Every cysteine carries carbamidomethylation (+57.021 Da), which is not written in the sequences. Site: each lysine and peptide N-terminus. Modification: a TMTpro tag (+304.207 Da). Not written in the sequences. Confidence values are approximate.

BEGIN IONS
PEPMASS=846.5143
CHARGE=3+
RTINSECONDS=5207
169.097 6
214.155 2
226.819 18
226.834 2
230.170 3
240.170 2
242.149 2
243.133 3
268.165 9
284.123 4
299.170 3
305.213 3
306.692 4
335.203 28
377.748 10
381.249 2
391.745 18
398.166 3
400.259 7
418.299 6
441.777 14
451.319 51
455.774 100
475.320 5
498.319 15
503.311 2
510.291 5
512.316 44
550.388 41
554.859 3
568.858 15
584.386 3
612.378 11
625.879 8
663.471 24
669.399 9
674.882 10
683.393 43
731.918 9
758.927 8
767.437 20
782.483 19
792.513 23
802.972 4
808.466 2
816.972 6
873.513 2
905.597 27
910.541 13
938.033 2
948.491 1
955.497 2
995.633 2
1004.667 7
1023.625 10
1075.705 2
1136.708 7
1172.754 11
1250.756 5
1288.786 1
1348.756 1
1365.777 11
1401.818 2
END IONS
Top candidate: IGHGIQIINDPAVLELVK 0.99
Elemental formula: C104[13C]14H199N25[15N]4O31; Bonds covered: 17 of 17; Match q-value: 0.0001
Annotation:
169.097 int. PA
214.155 int. IQ-CO
242.149 int. IQ
243.133 int. LE
268.165 int. PAV
284.123 int. DPA
299.170 int. GIQ
305.213 tag ion
306.692 b3++
335.203 b4++
381.249 int. PAVL
391.745 b5++
398.166 int. NDPA
418.299 b1
451.319 y1
455.774 b6++
475.320 b2
503.311 b7-H2O++
510.291 int. PAVLE
512.316 b7++
550.388 y2
568.858 b8++
584.386 a3
612.378 b3
625.879 b9++
663.471 y3
669.399 b4
674.882 b10-NH3++
683.393 b10++
731.918 b11++
758.927 b12-NH3++
767.437 b12++
782.483 b5
792.513 y4
808.466 b13-NH3++
816.972 b13++
873.513 b14++
905.597 y5
910.541 b6
938.033 b15++
995.633 a7
1004.667 y6
1023.625 b7
1075.705 y7
1136.708 b8
1172.754 y8
1250.756 b9
1348.756 b10-NH3
1365.777 b10
1401.818 y10

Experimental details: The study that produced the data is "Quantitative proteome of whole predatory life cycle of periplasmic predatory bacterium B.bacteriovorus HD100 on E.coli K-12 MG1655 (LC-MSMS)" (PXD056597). The biological source of the sample is Bdellovibrio bacteriovorus HD100. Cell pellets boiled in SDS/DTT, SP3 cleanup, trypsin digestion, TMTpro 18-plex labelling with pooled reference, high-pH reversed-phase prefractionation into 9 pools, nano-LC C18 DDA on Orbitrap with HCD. Conditions of this sample: strain: HD100 and K-12 MG1655; material: cell pellet; genotype: wild type; medium: Ca/HEPES buffer. Protease for the digest: trypsin. These spectra were measured on Orbitrap Fusion Lumos.